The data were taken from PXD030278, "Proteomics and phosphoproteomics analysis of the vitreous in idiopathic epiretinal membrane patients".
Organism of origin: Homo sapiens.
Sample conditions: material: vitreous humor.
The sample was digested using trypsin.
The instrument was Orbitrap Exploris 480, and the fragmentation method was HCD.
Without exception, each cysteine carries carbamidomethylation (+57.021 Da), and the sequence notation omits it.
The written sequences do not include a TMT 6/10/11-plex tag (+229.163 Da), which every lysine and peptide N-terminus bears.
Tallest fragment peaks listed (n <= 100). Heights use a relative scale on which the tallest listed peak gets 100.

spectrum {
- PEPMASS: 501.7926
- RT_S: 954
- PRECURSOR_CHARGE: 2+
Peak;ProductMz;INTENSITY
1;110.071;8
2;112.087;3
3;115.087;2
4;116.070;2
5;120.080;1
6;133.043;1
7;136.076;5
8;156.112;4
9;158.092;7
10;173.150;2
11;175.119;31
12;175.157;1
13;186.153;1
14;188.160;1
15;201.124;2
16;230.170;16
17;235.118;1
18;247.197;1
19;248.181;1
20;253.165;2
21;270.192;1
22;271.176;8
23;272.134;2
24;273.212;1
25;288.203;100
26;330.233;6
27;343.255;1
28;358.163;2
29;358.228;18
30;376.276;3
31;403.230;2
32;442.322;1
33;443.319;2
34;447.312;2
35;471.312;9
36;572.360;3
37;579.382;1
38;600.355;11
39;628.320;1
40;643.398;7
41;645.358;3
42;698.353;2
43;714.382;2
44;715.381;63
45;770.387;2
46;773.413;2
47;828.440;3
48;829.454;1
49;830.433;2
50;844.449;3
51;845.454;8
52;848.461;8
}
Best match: GALEDIR
Match confidence: probable
Modifications: only the fixed ones | Monoisotopic mass: 1001.5708 Da | Backbone bonds with an ion: 5 of 6 | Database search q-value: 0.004 | Precursor neutral mass: 1001.571 Da | Cleavage: one end was not made by the enzyme
Fragment matches: R-NH3 immonium 112.087, y1-NH3+ 158.092, y1+ 175.119, whole tag 230.170, y2-H2O+ 270.192, y2-NH3+ 271.176, y2+ 288.203, a2+ 330.233, internal-LED 358.163, b2+ 358.228, y3+ 403.230, a3+ 443.319, b3+ 471.312, a4+ 572.360, b4+ 600.355, y5+ 645.358, b5+ 715.381